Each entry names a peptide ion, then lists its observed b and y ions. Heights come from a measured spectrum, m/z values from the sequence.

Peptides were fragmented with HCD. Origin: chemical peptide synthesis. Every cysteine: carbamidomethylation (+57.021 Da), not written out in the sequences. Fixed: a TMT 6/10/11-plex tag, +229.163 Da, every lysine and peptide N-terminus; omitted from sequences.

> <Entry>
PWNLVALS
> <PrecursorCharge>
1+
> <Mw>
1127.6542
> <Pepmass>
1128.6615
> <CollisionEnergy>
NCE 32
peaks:
(839.498, 100) [b5] (740.429, 99) [b4]
(910.535, 96) [b6] (627.345, 67) [b3]
(1023.619, 44) [b7] (513.302, 17) [b2]

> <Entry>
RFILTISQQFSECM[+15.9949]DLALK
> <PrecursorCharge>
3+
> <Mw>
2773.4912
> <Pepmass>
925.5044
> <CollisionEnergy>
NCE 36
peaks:
(376.276, 100) [y1] (560.397, 66) [y3]
(489.360, 55) [y2] (658.898, 54) [b9(2+)]
(673.481, 37) [y4] (788.508, 28) [y5]
(594.869, 24) [b8(2+)] (840.470, 22) [b12(2+)]
(920.485, 18) [b13(2+)] (1188.730, 18) [b8]
(732.432, 16) [b10(2+)] (1051.516, 16) [b15(2+)]
(775.948, 13) [b11(2+)] (430.781, 11) [b5(2+)]
(1060.672, 11) [b7] (1316.789, 11) [b9]
(973.640, 10) [b6] (487.323, 9) [b6(2+)]
(759.508, 8) [b4] (860.556, 8) [b5]
(935.543, 8) [y6] (646.424, 7) [b3]
(1095.574, 7) [y7] (1463.857, 7) [b10]

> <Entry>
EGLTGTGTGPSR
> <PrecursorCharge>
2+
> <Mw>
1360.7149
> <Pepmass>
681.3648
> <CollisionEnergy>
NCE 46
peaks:
(416.225, 100) [y4] (359.213, 78) [b1]
(175.119, 72) [y1] (529.318, 63) [b3]
(1003.526, 40) [b9] (630.366, 37) [b4]
(687.387, 35) [b5] (845.457, 23) [b7]
(732.363, 20) [y8] (788.435, 19) [b6]
(574.294, 18) [y6] (833.411, 16) [y9]
(946.504, 13) [b8] (517.273, 9) [y5]
(675.342, 7) [y7] (262.151, 4) [y2]